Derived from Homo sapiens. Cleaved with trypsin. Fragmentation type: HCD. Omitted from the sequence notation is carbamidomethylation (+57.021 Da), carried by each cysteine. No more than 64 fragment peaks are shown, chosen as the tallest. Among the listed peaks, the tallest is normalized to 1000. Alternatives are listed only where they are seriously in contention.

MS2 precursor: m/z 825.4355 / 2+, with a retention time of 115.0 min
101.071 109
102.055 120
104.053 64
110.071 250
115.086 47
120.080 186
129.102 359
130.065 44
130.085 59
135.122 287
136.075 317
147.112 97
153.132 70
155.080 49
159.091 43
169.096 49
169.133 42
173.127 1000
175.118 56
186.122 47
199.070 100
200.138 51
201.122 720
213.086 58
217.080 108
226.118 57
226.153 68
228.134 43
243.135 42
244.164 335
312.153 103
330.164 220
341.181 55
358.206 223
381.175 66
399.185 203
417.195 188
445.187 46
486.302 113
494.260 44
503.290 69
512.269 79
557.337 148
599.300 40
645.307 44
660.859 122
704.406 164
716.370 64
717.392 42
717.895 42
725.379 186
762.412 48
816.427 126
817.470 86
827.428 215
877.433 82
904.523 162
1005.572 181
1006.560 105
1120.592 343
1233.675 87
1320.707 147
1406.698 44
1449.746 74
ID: SLESLDTSLFAKNPK 99%
Modified residues: none
Elemental formula: C73H120N18O25
Calculated mass: 1648.8672 Da
Precursor mass error: -6.5 ppm
Intensity explained: 73%
From protein: Splicing factor 3A subunit 3 (SF3A3, Q12874)
Organism: Homo sapiens
Peak assignments: 102.055 is imm(E) | 120.080 is imm(F) | 129.102 is y1-H2O | 130.085 is y1-NH3 | 147.112 is y1 | 173.127 is a2 | 199.070 is internal-ES-H2O | 200.138 is internal-AK | 201.122 is b2 | 217.080 is internal-ES | 226.153 is y2-H2O | 243.135 is internal-LE | 244.164 is y2 | 312.153 is b3-H2O | 330.164 is b3 | 341.181 is y3-NH3 | 358.206 is y3 | 399.185 is b4-H2O | 417.195 is b4 | 445.187 is internal-ESLD | 486.302 is y4 | 503.290 is y9 2+ | 512.269 is b5-H2O | 557.337 is y5 | 645.307 is b6 | 660.859 is y12 2+ | 704.406 is y6 | 716.370 is y13-H2O 2+ | 725.379 is y13 2+ | 816.427 is precursor-H2O 2+ | 904.523 is y8 | 1005.572 is y9 | 1120.592 is y10 | 1233.675 is y11 | 1320.707 is y12 | 1406.698 is b13 | 1449.746 is y13